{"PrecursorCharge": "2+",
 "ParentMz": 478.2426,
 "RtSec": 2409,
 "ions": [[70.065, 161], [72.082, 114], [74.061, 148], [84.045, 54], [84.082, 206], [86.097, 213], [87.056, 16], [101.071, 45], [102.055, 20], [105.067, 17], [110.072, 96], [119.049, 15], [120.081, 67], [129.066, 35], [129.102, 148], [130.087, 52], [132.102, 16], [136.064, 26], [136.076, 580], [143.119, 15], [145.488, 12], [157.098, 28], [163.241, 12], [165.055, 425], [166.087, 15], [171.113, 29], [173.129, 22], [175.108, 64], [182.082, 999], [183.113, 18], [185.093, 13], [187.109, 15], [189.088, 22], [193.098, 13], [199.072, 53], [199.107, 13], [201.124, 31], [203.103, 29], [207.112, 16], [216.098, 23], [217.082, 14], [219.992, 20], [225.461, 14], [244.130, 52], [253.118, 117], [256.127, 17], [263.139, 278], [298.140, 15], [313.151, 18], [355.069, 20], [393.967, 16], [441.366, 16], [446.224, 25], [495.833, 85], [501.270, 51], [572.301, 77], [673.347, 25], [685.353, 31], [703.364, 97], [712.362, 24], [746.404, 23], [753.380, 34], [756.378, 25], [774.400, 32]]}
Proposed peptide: TTKDSLGAY
Confidence in the match: probable, 95%
Other contenders: none
Modifications: none; Elemental formula: C41H66N10O16; Calculated mass: 954.4658 Da; Explained intensity: 57%; Bonds covered: 4 of 8; Species: Homo sapiens
Peak annotations: 74.061 a1; 84.082 immonium K-NH3; 86.097 immonium L/I; 101.071 internal-GA-CO; 129.066 internal-GA; 136.076 immonium Y; 143.119 internal-LG-CO; 171.113 internal-LG; 173.129 internal-SL-CO; 175.108 a2; 182.082 y1; 183.113 internal-SL-H2O; 185.093 b2-H2O; 201.124 internal-SL; 203.103 b2; 244.130 internal-KD; 253.118 y2; 446.224 b4; 685.353 b7-H2O; 703.364 b7; 746.404 a8; 753.380 y7; 774.400 b8

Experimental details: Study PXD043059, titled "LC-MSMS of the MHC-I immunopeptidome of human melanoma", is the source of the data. Sampled organism(s): Homo sapiens. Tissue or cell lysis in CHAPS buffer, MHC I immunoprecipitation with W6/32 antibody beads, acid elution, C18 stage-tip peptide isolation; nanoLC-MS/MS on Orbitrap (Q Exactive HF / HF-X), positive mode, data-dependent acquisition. Conditions of this sample: extract: MHC class I immunoprecipitated peptides. The peptides went into the measurement without being digested by a protease.